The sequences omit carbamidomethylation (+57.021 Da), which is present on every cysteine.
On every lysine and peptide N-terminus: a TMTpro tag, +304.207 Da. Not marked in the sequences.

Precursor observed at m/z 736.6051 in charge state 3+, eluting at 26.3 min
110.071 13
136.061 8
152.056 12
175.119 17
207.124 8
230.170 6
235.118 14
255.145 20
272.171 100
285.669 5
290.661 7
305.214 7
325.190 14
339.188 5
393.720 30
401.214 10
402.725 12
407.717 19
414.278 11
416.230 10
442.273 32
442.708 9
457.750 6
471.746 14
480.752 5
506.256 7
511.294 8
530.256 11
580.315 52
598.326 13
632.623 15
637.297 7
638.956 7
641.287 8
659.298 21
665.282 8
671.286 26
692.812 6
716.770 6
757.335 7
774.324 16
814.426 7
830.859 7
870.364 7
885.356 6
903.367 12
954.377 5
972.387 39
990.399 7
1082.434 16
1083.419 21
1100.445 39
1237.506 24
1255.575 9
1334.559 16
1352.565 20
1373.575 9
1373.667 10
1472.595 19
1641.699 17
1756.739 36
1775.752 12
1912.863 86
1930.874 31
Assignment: HS[+79.9663]S[+79.9663]PHQS[+79.9663]EDEEEPR
Est. probability: 99%
Molecular formula: C74[13C]7H126N23[15N]2O41P3
Monoisotopic mass: 2206.7931 Da
Mass error: +0.1 ppm
Explained intensity: 39%
Source protein: Glycogen [starch] synthase, muscle (Gys1, Q9Z1E4)
Taxon: Mus musculus
Residues whose order the peaks leave open: P4-S7
Fragment ions:
110.071 13 immonium H
136.061 8 unassigned
152.056 12 unassigned
175.119 17 y1
207.124 8 unassigned
230.170 6 unassigned
235.118 14 unassigned
255.145 20 y2-NH3
272.171 100 y2
285.669 5 unassigned
290.661 7 unassigned
305.214 7 whole tag
325.190 14 unassigned
339.188 5 unassigned
393.720 30 unassigned
401.214 10 y3
402.725 12 unassigned
407.717 19 unassigned
414.278 11 a1
416.230 10 unassigned
442.273 32 b1
442.708 9 unassigned
457.750 6 unassigned
471.746 14 unassigned
480.752 5 unassigned
506.256 7 unassigned
511.294 8 b2-H3PO4
530.256 11 y4
580.315 52 unassigned
598.326 13 unassigned
632.623 15 unassigned
637.297 7 unassigned
638.956 7 unassigned
641.287 8 y5-H2O
659.298 21 y5
665.282 8 unassigned
671.286 26 unassigned
692.812 6 unassigned
716.770 6 y11^2
757.335 7 unassigned
774.324 16 y6
814.426 7 unassigned
830.859 7 unassigned
870.364 7 unassigned
885.356 6 y7-H2O
903.367 12 y7
954.377 5 unassigned
972.387 39 y8-H3PO4
990.399 7 unassigned
1082.434 16 unassigned
1083.419 21 unassigned
1100.445 39 y9-H3PO4
1237.506 24 y10-H3PO4
1255.575 9 unassigned
1334.559 16 y11-H3PO4
1352.565 20 unassigned
1373.575 9 unassigned
1373.667 10 unassigned
1472.595 19 unassigned
1641.699 17 unassigned
1756.739 36 unassigned
1775.752 12 unassigned
1912.863 86 unassigned
1930.874 31 unassigned

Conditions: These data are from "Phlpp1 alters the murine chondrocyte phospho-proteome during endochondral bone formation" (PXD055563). The origin of the sample is Mus musculus. Sample details: material: chondrocytes; extract: phosphopeptide enriched (Fe-NTA); fraction: 08. The enzyme used for digestion was trypsin. Instrument used: Orbitrap Fusion Lumos.